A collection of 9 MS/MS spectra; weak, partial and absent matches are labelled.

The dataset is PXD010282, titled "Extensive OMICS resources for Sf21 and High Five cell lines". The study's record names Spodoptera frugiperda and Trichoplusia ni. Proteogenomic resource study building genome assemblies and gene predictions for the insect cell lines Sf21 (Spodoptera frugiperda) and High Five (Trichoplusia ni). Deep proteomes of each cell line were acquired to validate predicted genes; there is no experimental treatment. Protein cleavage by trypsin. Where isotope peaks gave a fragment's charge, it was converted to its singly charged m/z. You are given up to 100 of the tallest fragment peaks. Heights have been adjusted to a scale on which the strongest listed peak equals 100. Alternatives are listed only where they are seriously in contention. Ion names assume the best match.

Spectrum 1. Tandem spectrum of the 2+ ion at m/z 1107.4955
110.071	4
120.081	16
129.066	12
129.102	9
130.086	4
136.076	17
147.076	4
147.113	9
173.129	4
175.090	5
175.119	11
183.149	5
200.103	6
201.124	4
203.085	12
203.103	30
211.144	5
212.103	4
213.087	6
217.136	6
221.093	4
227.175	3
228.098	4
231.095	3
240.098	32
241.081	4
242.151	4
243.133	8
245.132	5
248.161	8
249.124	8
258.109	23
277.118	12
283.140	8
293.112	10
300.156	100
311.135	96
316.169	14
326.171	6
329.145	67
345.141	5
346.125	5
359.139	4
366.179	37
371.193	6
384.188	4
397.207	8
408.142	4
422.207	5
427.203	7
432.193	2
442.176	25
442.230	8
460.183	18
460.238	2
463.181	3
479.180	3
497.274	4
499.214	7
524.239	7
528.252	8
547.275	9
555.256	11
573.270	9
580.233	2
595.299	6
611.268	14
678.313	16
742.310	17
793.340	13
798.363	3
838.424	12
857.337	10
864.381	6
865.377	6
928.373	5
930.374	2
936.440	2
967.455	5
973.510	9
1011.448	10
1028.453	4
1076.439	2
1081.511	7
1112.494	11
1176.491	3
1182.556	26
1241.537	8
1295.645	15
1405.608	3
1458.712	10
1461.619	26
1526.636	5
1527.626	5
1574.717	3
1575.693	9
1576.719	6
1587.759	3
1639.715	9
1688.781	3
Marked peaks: 147.113 is y1, 248.161 is y2, 524.239 is y4, 611.268 is y5, 742.310 is y6, 857.337 is y7, 928.373 is y8, 1176.491 is y10, 258.109 is b2, 329.145 is b3, 460.183 is b4, 573.270 is b5, 129.102 is y1-H2O, 130.086 is y1-NH3, 460.238 is y4-CH4SO, 547.275 is y5-CH4SO, 678.313 is y6-CH4SO, 793.340 is y7-CH4SO, 864.381 is y8-CH4SO, 1011.448 is y9-CH4SO, 1112.494 is y10-CH4SO, 580.233 is y10-NH3(2+), 1241.537 is y11-CH4SO, 1461.619 is y13-CH4SO, 240.098 is b2-H2O, 241.081 is b2-NH3, 311.135 is b3-H2O, 442.176 is b4-H2O, 555.256 is b5-H2O, 432.193 is a4, 316.169 is AMI internal, 120.081 is imm(F), 136.076 is imm(Y), 865.377 is y8-CH4SO 13C
Peptide: EQAMILGYETFADMSM[+15.9949]ETK via the M+3 peak (confidence 0.99)
Modified residues: oxidation on M16
Molecular formula: C94H147N21O34S3
Neutral mass: 2212.976 Da (M+3 peak)
Order taken from the database: E1-Q2, L6-E9, T10-F11, M16-E17

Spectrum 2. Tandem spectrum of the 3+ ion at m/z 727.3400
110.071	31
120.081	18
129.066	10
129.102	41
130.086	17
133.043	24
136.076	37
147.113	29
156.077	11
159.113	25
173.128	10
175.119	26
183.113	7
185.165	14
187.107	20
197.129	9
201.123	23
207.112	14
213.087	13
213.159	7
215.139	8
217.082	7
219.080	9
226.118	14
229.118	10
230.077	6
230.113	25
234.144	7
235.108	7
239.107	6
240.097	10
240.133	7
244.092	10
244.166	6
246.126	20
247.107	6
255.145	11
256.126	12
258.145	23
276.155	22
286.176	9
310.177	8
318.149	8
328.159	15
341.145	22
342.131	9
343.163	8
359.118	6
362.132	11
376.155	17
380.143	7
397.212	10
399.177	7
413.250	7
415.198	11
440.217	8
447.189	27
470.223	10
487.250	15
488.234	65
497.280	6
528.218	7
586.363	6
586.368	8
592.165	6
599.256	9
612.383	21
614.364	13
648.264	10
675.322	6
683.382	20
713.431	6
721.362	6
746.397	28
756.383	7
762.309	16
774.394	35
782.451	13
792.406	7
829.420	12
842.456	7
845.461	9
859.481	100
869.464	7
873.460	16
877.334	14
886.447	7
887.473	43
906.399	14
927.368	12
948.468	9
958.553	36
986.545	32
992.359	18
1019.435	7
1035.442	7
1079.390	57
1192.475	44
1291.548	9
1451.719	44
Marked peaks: 147.113 is y1, 276.155 is y2, 488.234 is y4, 648.264 is y5, 762.309 is y6, 877.334 is y7, 992.359 is y8, 1079.390 is y9, 1192.475 is y10, 1291.548 is y11, 614.364 is b5, 774.394 is b6, 887.473 is b7, 986.545 is b8, 129.102 is y1-H2O, 130.086 is y1-NH3, 258.145 is y2-H2O, 470.223 is y4-H2O, 497.280 is b4-H2O, 756.383 is b6-H2O, 869.464 is b7-H2O, 586.368 is a5, 746.397 is a6, 859.481 is a7, 958.553 is a8, 342.131 is PDE internal, 133.043 is imm(C(cam))
Peptide: RKETVC[+57.0215]IVLSDDNC[+57.0215]PDEK via the M+2 peak (confidence 0.90)
Modified residues: carbamidomethylation on C6 and carbamidomethylation on C14
Molecular formula: C88H148N26O34S2
Neutral mass: 2178.998 Da (M+2 peak)
Order taken from the database: R1-V5, P15-D16

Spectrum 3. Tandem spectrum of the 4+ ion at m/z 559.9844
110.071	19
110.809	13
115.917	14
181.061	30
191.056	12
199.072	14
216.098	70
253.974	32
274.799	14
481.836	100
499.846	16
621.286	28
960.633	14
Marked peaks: 621.286 is y11(2+), 216.098 is b2, 199.072 is b2-NH3, 110.071 is imm(H)
Peptide: SQM[+15.9949]SQESSDGPHTHSEGTYR (confidence 0.60); alternatively anything else (confidence 0.40)
Neutral mass: 2235.908 Da

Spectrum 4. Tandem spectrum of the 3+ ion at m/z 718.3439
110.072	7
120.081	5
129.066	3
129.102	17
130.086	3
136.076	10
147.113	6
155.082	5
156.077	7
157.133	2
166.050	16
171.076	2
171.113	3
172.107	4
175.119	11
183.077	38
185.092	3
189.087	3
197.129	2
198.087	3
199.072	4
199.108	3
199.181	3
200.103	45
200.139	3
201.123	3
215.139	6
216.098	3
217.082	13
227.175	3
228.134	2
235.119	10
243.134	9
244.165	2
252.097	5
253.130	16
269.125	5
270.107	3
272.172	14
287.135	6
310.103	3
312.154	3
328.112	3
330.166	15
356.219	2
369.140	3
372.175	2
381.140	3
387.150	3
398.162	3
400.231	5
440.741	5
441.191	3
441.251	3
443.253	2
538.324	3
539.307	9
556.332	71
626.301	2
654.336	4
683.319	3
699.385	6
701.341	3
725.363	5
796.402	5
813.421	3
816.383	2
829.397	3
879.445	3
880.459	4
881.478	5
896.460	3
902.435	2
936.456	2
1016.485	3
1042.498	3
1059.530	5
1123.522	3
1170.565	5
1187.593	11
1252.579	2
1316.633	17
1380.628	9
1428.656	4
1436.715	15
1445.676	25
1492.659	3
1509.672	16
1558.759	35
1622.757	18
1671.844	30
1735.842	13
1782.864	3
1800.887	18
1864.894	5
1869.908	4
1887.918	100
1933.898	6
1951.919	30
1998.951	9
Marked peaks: 175.119 is y1, 272.172 is y2, 556.332 is y4, 1123.522 is y9, 626.301 is y10(2+), 1380.628 is y11, 1509.672 is y12, 1622.757 is y13, 1735.842 is y14, 1864.894 is y15, 1951.919 is y16, 200.103 is b2, 287.135 is b3, 538.324 is y4-H2O, 539.307 is y4-NH3, 654.336 is y5-NH3, 725.363 is y6-NH3, 796.402 is y7-NH3, 1059.530 is y9-CH4SO, 1187.593 is y10-CH4SO, 1316.633 is y11-CH4SO, 1445.676 is y12-CH4SO, 1492.659 is y12-NH3, 1558.759 is y13-CH4SO, 1671.844 is y14-CH4SO, 1800.887 is y15-CH4SO, 1887.918 is y16-CH4SO, 1933.898 is y16-H2O, 183.077 is b2-NH3, 269.125 is b3-H2O, 270.107 is b3-NH3, 398.162 is b4-H2O, 172.107 is a2, 312.154 is SEL-H2O internal, 330.166 is SEL internal, 356.219 is ELL internal, 369.140 is EEQ-H2O internal, 372.175 is LEE internal, 387.150 is EEQ internal, 443.253 is SELL internal, 136.076 is imm(Y)
Peptide: AQSELLEEQYM[+15.9949]AADQRPR via the M+2 peak (confidence 0.99)
Modified residues: oxidation on M11
Molecular formula: C89H143N27O33S
Neutral mass: 2152.010 Da (M+2 peak)
Order taken from the database: A1-Q2, Y10-D14, Q15-R16

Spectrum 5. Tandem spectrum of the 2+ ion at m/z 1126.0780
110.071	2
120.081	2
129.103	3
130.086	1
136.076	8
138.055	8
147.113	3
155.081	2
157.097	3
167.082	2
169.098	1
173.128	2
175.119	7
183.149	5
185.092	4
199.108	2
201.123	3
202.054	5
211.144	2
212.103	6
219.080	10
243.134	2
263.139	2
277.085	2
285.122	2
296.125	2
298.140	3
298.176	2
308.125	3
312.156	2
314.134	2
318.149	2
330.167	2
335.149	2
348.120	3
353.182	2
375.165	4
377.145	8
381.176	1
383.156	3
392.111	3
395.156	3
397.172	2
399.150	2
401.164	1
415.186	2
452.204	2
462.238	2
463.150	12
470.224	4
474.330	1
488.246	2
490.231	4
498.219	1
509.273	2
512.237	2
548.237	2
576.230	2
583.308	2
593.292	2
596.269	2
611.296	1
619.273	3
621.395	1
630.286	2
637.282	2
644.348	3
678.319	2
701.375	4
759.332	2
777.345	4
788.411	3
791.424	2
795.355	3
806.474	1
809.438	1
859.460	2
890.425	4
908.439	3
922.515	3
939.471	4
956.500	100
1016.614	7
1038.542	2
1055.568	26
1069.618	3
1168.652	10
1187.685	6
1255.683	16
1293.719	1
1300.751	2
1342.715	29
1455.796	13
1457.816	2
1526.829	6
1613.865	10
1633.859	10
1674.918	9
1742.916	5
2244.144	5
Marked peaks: 175.119 is y1, 335.149 is y2, 644.348 is y5, 701.375 is y6, 788.411 is y7, 956.500 is y9, 1055.568 is y10, 1168.652 is y11, 1255.683 is y12, 1342.715 is y13, 1455.796 is y14, 1526.829 is y15, 1613.865 is y16, 1742.916 is y17, 308.125 is b3, 395.156 is b4, 637.282 is b6, 795.355 is b8, 908.439 is b9, 939.471 is y9-NH3, 1038.542 is y10-NH3, 377.145 is b4-H2O, 490.231 is b5-H2O, 619.273 is b6-H2O, 777.345 is b8-H2O, 890.425 is b9-H2O, 155.081 is GP internal, 169.098 is PA internal, 173.128 is SI-CO internal, 201.123 is SI internal, 243.134 is IE internal, 312.156 is SIE-H2O internal, 330.167 is SIE internal, 509.273 is PASGPV internal, 136.076 is imm(Y)
Peptide: SGYSIESALSSLVPASGPVLC[+57.0215]R via the M+1 peak (confidence 0.99)
Modified residues: carbamidomethylation on C21
Molecular formula: C97H160N26O33S
Neutral mass: 2250.141 Da (M+1 peak)
Order taken from the database: S1-Y3, P14-A15, P18-L20

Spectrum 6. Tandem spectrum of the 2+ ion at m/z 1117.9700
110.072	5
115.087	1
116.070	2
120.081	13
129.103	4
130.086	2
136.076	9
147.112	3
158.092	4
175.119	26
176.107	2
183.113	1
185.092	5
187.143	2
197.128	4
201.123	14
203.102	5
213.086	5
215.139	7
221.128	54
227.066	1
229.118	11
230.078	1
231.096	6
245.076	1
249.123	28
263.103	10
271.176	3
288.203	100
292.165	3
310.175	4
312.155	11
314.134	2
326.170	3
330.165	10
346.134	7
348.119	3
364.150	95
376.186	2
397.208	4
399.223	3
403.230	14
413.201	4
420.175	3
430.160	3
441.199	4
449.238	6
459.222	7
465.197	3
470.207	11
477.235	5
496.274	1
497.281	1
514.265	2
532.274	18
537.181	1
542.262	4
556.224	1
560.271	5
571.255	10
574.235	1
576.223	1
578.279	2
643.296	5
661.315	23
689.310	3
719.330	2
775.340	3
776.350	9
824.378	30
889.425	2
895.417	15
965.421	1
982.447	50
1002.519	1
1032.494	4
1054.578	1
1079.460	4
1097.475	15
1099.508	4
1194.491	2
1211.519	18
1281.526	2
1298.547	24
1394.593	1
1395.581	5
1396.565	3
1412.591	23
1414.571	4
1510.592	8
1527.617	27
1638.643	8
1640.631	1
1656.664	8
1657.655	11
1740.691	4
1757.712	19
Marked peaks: 175.119 is y1, 288.203 is y2, 403.230 is y3, 532.274 is y4, 661.315 is y5, 824.378 is y6, 895.417 is y7, 982.447 is y8, 1097.475 is y9, 1211.519 is y10, 1298.547 is y11, 1412.591 is y12, 1527.617 is y13, 1656.664 is y14, 1757.712 is y15, 249.123 is b2, 364.150 is b3, 477.235 is b4, 578.279 is b5, 158.092 is y1-NH3, 271.176 is y2-NH3, 514.265 is y4-H2O, 965.421 is y8-NH3, 1079.460 is y9-H2O, 1194.491 is y10-NH3, 1281.526 is y11-NH3, 1394.593 is y12-H2O, 1510.592 is y13-NH3, 1638.643 is y14-H2O, 1740.691 is y15-NH3, 459.222 is b4-H2O, 560.271 is b5-H2O, 689.310 is b6-H2O, 221.128 is a2, 449.238 is a4, 187.143 is LT-CO internal, 197.128 is LT-H2O internal, 201.123 is DL-CO internal, 203.102 is TE-CO internal, 213.086 is TE-H2O internal, 215.139 is LT internal, 227.066 is ED-H2O internal, 229.118 is DL internal, 230.078 is DN internal, 231.096 is TE internal, 245.076 is ED internal, 263.103 is FD internal, 312.155 is DLT-H2O internal, 330.165 is DLT internal, 376.186 is FDL internal, 537.181 is YEED internal, 120.081 is imm(F), 136.076 is imm(Y), 1657.655 is y14 13C
Peptide: TFDLTEDNSNDSAYEEDLR via the M+1 peak (confidence 0.99)
Modified residues: none
Molecular formula: C92H136N24O41
Neutral mass: 2233.925 Da (M+1 peak)
Order taken from the database: T1-F2

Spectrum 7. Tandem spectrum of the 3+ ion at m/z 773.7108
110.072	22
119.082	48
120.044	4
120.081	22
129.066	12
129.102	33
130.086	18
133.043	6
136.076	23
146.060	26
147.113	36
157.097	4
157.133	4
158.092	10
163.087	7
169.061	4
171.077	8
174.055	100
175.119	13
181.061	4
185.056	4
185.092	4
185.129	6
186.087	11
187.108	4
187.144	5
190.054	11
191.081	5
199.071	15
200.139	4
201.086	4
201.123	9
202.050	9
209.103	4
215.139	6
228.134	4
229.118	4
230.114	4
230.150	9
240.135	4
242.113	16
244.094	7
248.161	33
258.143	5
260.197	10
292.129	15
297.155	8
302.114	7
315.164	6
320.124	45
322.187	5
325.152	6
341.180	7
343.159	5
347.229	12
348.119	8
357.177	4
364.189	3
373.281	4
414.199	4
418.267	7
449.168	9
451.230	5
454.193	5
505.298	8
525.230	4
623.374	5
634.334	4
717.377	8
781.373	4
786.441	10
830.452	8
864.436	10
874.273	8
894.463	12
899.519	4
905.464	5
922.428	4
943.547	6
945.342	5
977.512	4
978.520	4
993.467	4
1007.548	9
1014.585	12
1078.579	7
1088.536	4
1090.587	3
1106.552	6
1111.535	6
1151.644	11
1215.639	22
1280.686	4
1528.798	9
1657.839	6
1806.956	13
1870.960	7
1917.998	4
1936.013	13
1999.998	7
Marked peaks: 147.113 is y1, 248.161 is y2, 347.229 is y3, 418.267 is y4, 505.298 is y5, 634.334 is y6, 781.373 is y7, 894.463 is y8, 1007.548 is y9, 1078.579 is y10, 1215.639 is y11, 1528.798 is y14, 1657.839 is y15, 1870.960 is y18, 1999.998 is y19, 320.124 is b2, 449.168 is b3, 129.102 is y1-H2O, 130.086 is y1-NH3, 230.150 is y2-H2O, 201.123 is y4-NH3(2+), 717.377 is y7-CH4SO, 943.547 is y9-CH4SO, 1014.585 is y10-CH4SO, 1151.644 is y11-CH4SO, 1280.686 is y12-CH4SO, 1806.956 is y18-CH4SO, 1936.013 is y19-CH4SO, 302.114 is b2-H2O, 292.129 is a2, 240.135 is SAV-H2O internal, 244.094 is EGG internal, 258.143 is SAV internal, 322.187 is HAL internal, 343.159 is EGGV internal, 357.177 is GVEA internal, 451.230 is ALEH internal, 110.072 is imm(H)
Peptide: TW[+31.9898]EGGVEALEHALLM[+15.9949]ESAVTK (confidence 0.90)
Modified residues: dioxidation on W2 and oxidation on M15
Molecular formula: C100H159N25O36S
Neutral mass: 2318.111 Da
Order taken from the database: T1-W2, G4-V6, A8-E10

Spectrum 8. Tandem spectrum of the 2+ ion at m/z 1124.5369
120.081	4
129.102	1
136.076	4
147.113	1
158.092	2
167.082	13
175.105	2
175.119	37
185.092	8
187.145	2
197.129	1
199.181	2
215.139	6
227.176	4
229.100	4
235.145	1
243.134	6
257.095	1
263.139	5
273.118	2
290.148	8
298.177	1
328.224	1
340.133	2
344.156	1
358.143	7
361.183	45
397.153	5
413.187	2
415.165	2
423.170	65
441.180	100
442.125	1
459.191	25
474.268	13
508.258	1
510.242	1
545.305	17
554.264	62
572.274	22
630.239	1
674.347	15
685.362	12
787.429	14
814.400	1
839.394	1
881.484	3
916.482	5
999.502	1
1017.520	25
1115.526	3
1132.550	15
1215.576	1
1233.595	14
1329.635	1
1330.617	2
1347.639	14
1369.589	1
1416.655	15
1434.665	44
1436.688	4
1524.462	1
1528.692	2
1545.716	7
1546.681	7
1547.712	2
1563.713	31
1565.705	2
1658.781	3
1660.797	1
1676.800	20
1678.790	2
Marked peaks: 175.119 is y1, 290.148 is y2, 361.183 is y3, 474.268 is y4, 545.305 is y5, 674.347 is y6, 787.429 is y7, 916.482 is y8, 1017.520 is y9, 1132.550 is y10, 1233.595 is y11, 1347.639 is y12, 1434.665 is y13, 1563.713 is y14, 1676.800 is y15, 257.095 is b2, 358.143 is b3, 459.191 is b4, 572.274 is b5, 685.362 is b6, 814.400 is b7, 158.092 is y1-NH3, 273.118 is y2-NH3, 344.156 is y3-NH3, 999.502 is y9-H2O, 1215.576 is y11-H2O, 1329.635 is y12-H2O, 1330.617 is y12-NH3, 1416.655 is y13-H2O, 1545.716 is y14-H2O, 1546.681 is y14-NH3, 1658.781 is y15-H2O, 340.133 is b3-H2O, 441.180 is b4-H2O, 554.264 is b5-H2O, 229.100 is a2, 1115.526 is parent-H2O(2+), 187.145 is IT-CO internal, 197.129 is IT-H2O internal, 199.181 is LL-CO internal, 215.139 is IT internal, 227.176 is LL internal, 243.134 is LE internal, 328.224 is TLL internal
Peptide: C[+39.9949]ITTLLESNTDTEIEAIADR (confidence 0.75); alternatively anything else (confidence 0.25)
Neutral mass: 2247.059 Da

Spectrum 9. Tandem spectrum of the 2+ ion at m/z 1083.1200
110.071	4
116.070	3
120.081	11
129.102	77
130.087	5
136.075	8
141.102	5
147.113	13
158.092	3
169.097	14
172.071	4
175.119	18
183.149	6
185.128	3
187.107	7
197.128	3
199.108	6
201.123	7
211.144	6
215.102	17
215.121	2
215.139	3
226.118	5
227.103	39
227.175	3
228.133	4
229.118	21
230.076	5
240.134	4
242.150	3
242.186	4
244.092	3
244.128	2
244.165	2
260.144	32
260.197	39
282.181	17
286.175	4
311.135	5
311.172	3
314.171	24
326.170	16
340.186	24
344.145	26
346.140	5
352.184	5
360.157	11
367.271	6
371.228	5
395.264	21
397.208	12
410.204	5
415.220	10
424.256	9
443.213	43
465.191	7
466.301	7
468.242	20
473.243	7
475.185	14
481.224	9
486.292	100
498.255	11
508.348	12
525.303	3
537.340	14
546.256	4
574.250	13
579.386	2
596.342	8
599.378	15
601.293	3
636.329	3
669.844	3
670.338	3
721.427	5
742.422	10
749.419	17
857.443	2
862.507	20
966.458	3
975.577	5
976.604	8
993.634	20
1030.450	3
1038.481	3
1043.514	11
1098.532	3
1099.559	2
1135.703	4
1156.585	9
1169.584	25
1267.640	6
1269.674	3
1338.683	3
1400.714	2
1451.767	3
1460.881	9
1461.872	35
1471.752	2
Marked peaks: 147.113 is y1, 260.197 is y2, 486.292 is y4, 599.378 is y5, 993.634 is y9, 1135.703 is y11, 1460.881 is y14, 215.102 is b2, 314.171 is b3, 443.213 is b4, 574.250 is b5, 1169.584 is b11, 129.102 is y1-H2O, 130.087 is y1-NH3, 242.186 is y2-H2O, 371.228 is y3-H2O, 976.604 is y9-NH3, 187.107 is a2, 286.175 is a3, 415.220 is a4, 546.256 is a5, 240.134 is AAP internal, 242.150 is VAA internal, 282.181 is PAL internal, 311.172 is AAPA internal, 326.170 is PEV internal, 340.186 is IPE internal, 344.145 is DVE internal, 360.157 is VEM internal, 395.264 is PALI internal, 397.208 is PEVA internal, 468.242 is PEVAA internal, 475.185 is DVEM internal, 508.348 is PALII internal, 1461.872 is y14 13C
Peptide: VDVEMKPEVAAPALIIPEIK via the M+3 peak (confidence 0.99)
Modified residues: none
Molecular formula: C99H168N22O29S
Neutral mass: 2164.225 Da (M+3 peak)
Order taken from the database: V1-D2, P7-V9, P12-I15, P17-E18